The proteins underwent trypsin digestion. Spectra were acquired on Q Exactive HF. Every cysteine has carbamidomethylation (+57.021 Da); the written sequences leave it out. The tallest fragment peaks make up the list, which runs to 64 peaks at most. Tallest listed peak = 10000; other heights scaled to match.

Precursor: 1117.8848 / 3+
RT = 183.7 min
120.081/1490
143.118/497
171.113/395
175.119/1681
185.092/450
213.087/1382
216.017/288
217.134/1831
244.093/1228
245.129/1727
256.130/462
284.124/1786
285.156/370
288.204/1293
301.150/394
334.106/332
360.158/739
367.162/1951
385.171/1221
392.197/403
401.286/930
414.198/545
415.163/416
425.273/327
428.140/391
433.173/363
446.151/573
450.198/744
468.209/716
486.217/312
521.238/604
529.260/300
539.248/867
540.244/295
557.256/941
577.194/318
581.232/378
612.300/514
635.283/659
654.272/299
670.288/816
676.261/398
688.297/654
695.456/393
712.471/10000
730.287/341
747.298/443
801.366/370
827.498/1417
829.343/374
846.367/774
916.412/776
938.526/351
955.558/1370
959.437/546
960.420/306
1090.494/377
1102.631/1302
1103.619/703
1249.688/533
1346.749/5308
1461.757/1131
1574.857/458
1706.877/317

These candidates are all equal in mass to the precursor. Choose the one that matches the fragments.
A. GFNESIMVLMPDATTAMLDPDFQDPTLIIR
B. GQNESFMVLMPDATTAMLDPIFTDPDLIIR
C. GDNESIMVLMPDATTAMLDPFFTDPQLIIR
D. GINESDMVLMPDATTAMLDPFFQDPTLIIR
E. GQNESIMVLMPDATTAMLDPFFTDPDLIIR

D. Count of matched b and y ions: 7 for A, 3 for B, 13 for C, 17 for D and 3 for E.

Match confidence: 0.99
Peak assignments: 120.081 (imm F), 143.118 (a2), 171.113 (b2), 175.119 (y1), 185.092 (internal PD-CO), 213.087 (internal PD), 217.134 (internal PF-CO), 244.093 (internal NE), 245.129 (internal PF), 284.124 (internal PDA), 285.156 (b3), 288.204 (y2), 334.106 (internal SDM), 360.158 (internal MLD), 385.171 (internal PDAT), 392.197 (internal PFF), 401.286 (y3), 414.198 (b4), 415.163 (internal MPDA), 425.273 (internal PTLI), 433.173 (internal SDMV), 446.151 (internal NESD), 486.217 (internal PDATT), 557.256 (internal PDATTA), 635.283 (internal PFFQD), 712.471 (y6), 747.298 (b7), 827.498 (y7), 829.343 (b8-NH3), 846.367 (b8), 938.526 (y8-NH3), 955.558 (y8), 1090.494 (b10), 1102.631 (y9), 1249.688 (y10), 1346.749 (y11), 1461.757 (y12), 1574.857 (y13)